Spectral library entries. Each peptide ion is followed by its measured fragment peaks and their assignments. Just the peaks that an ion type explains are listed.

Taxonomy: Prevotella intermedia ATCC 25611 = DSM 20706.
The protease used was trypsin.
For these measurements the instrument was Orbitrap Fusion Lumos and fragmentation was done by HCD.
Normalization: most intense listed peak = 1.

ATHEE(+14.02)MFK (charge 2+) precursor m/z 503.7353
84.080:0.151 imm(K-NH3)
104.052:0.055 imm(M)
110.071:0.388 imm(H)
120.080:0.294 imm(F)
129.102:0.669 y1-H2O
130.086:0.286 y1-NH3
145.096:0.172 a2
147.112:0.459 y1
173.091:0.117 b2
211.118:0.031 internal TH-CO
239.113:0.092 internal TH
249.098:0.029 internal HE-H2O
267.108:0.111 internal HE
273.107:0.040 internal EE(+14.02)
276.169:0.041 y2-H2O
292.139:0.091 b3-H2O
294.180:0.205 y2
310.150:0.100 b3
368.154:0.032 internal THE
392.156:0.049 internal HEE(+14.02)-H2O
410.166:0.087 internal HEE(+14.02)
417.693:1.000 y6^2
425.220:0.066 y3
439.192:0.126 b4
459.211:0.061 y7-H2O^2
468.217:0.213 y7^2
494.730:0.068 p-H2O^2
541.206:0.134 internal HEE(+14.02)M
550.269:0.027 y4-H2O
568.278:0.143 y4
582.250:0.211 b5
679.310:0.050 y5-H2O
685.296:0.027 a6
697.320:0.352 y5
713.290:0.161 b6
834.379:0.260 y6
860.357:0.033 b7
Probability correct: 90%

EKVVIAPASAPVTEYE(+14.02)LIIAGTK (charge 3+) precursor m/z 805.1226
116.071:0.128 y2-NH3^2
129.102:0.288 y1-H2O
136.076:0.314 imm(Y)
147.113:0.184 y1
169.133:0.522 internal PV-CO
197.128:0.344 internal PV
280.165:0.531 internal PVT-H2O
298.176:0.424 internal PVT
305.182:0.427 y3
376.219:0.568 y4
489.303:0.976 y5
569.366:0.460 b5
602.387:0.861 y6
640.401:1.000 b6
715.470:0.659 y7
858.528:0.792 y8
877.510:0.277 b9-H2O
966.561:0.751 b10
1021.589:0.845 y9
1150.641:0.463 y10
1251.680:0.708 y11
1252.687:0.758 y11 isotope
1447.794:0.344 y13
1448.803:0.425 y13 isotope
Probability correct: 90%